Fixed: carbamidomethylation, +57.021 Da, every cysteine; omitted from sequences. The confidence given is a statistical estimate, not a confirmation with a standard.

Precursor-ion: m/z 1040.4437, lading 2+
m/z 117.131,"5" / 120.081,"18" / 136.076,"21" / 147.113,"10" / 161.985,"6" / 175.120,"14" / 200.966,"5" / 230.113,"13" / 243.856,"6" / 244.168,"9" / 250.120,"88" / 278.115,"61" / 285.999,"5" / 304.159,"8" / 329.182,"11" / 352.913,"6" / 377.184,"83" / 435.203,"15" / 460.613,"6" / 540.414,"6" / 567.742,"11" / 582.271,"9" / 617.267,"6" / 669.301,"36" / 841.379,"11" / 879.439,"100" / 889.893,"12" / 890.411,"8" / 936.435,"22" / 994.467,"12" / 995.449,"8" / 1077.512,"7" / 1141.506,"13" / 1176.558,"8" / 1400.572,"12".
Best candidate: NYVSSECVM[+15.9949]DPISFMER
ID confidence: 99%
Theoretical neutral mass: 2078.8747 Da
Mass error: -0.9 ppm
Source protein: Adenylosuccinate synthetase (Tb11.02.1120, Q386E7)
Protein positions: 131-147
Neutral mass: 2078.873 Da
Order not fixed by the main ion series: N1-Y2, S4-V8, P11-I12
Assigned peaks: 175.120 = y1, 304.159 = y2, 435.203 = y3, 582.271 = y4, 669.301 = y5, 879.439 = y7, 994.467 = y8, 1141.506 = y9, 278.115 = b2, 377.184 = b3, 1077.512 = y9-CH4SO, 250.120 = a2, 120.081 = immonium F, 136.076 = immonium Y

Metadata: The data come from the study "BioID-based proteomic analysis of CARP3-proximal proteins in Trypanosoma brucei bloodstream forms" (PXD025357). This one is from Trypanosoma brucei. Conditions of this sample: material: cells; time: bloodstream form. Enzyme: trypsin. Acquired on Q Exactive. Where isotope peaks gave a fragment's charge, it was converted to its singly charged m/z.